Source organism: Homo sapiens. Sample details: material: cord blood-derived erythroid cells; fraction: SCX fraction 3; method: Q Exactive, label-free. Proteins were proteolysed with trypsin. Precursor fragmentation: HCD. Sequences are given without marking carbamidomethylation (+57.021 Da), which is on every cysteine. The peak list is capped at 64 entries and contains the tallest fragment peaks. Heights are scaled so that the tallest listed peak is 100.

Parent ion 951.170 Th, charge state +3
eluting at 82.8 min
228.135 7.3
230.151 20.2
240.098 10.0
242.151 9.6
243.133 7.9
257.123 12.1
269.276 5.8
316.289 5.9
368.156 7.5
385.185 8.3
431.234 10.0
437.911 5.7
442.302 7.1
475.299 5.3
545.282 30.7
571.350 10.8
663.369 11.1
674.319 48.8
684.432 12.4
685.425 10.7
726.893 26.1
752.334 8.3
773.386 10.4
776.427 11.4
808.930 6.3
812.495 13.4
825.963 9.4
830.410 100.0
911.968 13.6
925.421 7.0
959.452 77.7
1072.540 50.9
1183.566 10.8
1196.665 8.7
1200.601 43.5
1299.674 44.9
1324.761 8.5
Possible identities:
1) VTKLELQQQQQQVVQLEGVENANAR with an M+1 precursor (fairly high, 90%)
Calculated monoisotopic mass: 2849.4995 Da; From protein: Transmembrane and coiled-coil domains protein 2 (TMCC2, O75069); Organism: Homo sapiens; Precursor neutral mass: 2850.488 Da (M+1 peak); Residues the ladder does not order: V1-L4, A22-R25
Peak identities:
y4 431.234
y5 545.282
y6 674.319
y7 773.386
y8 830.410
y9 959.452
y10 1072.540
y11 1200.601
y12 1299.674
b4 442.302
b5 571.350
b6 684.432
b7 812.495
b10 1196.665
b12^2 726.893
b13^2 776.427
b14^2 825.963
y11-NH3 1183.566
internal QV 228.135
internal TK 230.151
internal LQ 242.151
internal LE 243.133
internal QQ 257.123
internal QQQ 385.185